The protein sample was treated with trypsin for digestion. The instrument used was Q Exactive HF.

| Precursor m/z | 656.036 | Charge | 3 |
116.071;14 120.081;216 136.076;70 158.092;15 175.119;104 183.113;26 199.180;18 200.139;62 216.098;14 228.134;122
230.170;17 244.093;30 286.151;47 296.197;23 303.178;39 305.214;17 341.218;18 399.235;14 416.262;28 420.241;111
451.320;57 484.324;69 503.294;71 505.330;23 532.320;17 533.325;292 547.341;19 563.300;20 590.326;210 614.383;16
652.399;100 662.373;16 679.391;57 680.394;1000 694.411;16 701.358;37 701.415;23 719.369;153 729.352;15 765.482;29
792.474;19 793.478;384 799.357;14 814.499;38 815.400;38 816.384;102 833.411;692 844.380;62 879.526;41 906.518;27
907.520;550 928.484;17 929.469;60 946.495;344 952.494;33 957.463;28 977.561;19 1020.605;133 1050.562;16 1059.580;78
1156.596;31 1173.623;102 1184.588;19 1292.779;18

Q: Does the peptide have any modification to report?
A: Yes, specifically a TMTpro tag on the N-terminus.

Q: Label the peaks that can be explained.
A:
175.119,y1+ +R
303.178,y2+ +Q
416.262,y3+ +L
503.294,y4+ +S
590.326,y5+ +S
719.369,y6+ +E
833.411,y7+ +N
946.495,y8+ +L
1059.580,y9+ +L
1173.623,y10+ +N
420.241,b1+ +(+304.21)-D
533.325,b2+ +L
680.394,b3+ +F
793.478,b4+ +I
907.520,b5+ +N
1020.605,b6+ +L
158.092,y1-NH3+
286.151,y2-NH3+
399.235,y3-NH3+
701.358,y6-H2O+
815.400,y7-H2O+
816.384,y7-NH3+
928.484,y8-H2O+
929.469,y8-NH3+
1156.596,y10-NH3+
505.330,a2+
652.399,a3+
765.482,a4+
879.526,a5+
200.139,internal-IN-CO
216.098,internal-NE-CO
228.134,internal-IN
244.093,internal-NE
341.218,internal-INL
120.081,imm F
305.214,whole tag

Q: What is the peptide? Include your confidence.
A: (+304.21)-DLFINLLNESSLQR
Estimated probability: 99%

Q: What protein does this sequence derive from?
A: NACHT and WD repeat domain containing 2 (Nwd2, A0A0G2JZT1), residues 506 to 519.

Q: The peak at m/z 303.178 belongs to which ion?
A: Ion: y2+. m/z: 303.178. Corresponds to the last 2 residues (QR), charge 1+.

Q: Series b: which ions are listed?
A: b1, b2, b3, b4, b5 and b6.

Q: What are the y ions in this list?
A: y1, y2, y3, y4, y5, y6, y7, y8, y9 and y10.